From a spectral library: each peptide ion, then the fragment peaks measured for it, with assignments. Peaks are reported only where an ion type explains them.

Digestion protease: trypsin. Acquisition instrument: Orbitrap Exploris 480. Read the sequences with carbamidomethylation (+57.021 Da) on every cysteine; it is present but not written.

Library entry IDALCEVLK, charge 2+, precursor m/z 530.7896
947.488, Intensität 28 = y8
832.459, Intensität 19 = y7
488.313, Intensität 30 = y4
470.297, Intensität 22 = y4-H2O
260.197, Intensität 100 = y2
229.119, Intensität 30 = b2
201.123, Intensität 47 = a2
147.113, Intensität 75 = y1
130.086, Intensität 46 = y1-NH3
129.102, Intensität 92 = y1-H2O
Chance of being right: 98%

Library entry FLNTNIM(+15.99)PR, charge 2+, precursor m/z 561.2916
974.519, Intensität 6 = y8
957.485, Intensität 4 = y8-NH3
910.512, Intensität 10 = y8-CH4SO
861.423, Intensität 69 = y7
844.400, Intensität 19 = y7-NH3
843.414, Intensität 16 = y7-H2O
797.426, Intensität 100 = y7-CH4SO
747.382, Intensität 30 = y6
683.383, Intensität 26 = y6-CH4SO
646.334, Intensität 22 = y5
582.335, Intensität 14 = y5-CH4SO
532.292, Intensität 16 = y4
468.292, Intensität 6 = y4-CH4SO
419.207, Intensität 13 = y3
375.200, Intensität 5 = b3
355.209, Intensität 5 = y3-CH4SO
272.172, Intensität 14 = y2
261.160, Intensität 19 = b2
255.146, Intensität 3 = y2-NH3
233.165, Intensität 72 = a2
228.135, Intensität 4 = internal LN
216.098, Intensität 6 = internal NT
198.088, Intensität 2 = internal NT-H2O
175.119, Intensität 5 = y1
120.081, Intensität 80 = Imm-F
Chance of being right: 99%

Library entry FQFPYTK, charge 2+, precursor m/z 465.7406
766.378, Intensität 9 = y6-NH3
655.346, Intensität 16 = y5
508.276, Intensität 16 = y4
276.134, Intensität 8 = b2
259.108, Intensität 5 = b2-NH3
248.161, Intensität 6 = y2
147.113, Intensität 14 = y1
136.076, Intensität 22 = Imm-Y
129.102, Intensität 24 = y1-H2O
120.081, Intensität 100 = Imm-F
Chance of being right: 90%

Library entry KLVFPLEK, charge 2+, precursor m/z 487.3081
845.513, Intensität 37 = y7
732.429, Intensität 37 = y6
633.360, Intensität 31 = y5
276.156, Intensität 12 = y2
258.145, Intensität 11 = y2-H2O
147.113, Intensität 39 = y1
130.086, Intensität 24 = y1-NH3
129.102, Intensität 100 = y1-H2O
120.081, Intensität 43 = Imm-F
Chance of being right: 99%

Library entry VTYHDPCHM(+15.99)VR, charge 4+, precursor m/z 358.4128
1166.514, Intensität 19 = y9-CH4SO
1067.453, Intensität 45 = y8
1003.452, Intensität 93 = y8-CH4SO
866.394, Intensität 20 = y7-CH4SO
815.364, Intensität 78 = y6
751.366, Intensität 100 = y6-CH4SO
654.310, Intensität 19 = y5-CH4SO
558.282, Intensität 17 = y4
517.204, Intensität 21 = internal TYHD
494.282, Intensität 26 = y4-CH4SO
421.223, Intensität 8 = y3
416.155, Intensität 11 = internal YHD
402.177, Intensität 8 = internal TYH
274.188, Intensität 13 = y2
201.123, Intensität 9 = b2
175.119, Intensität 42 = y1
173.128, Intensität 21 = a2
136.076, Intensität 87 = Imm-Y
110.071, Intensität 89 = Imm-H
Chance of being right: 99%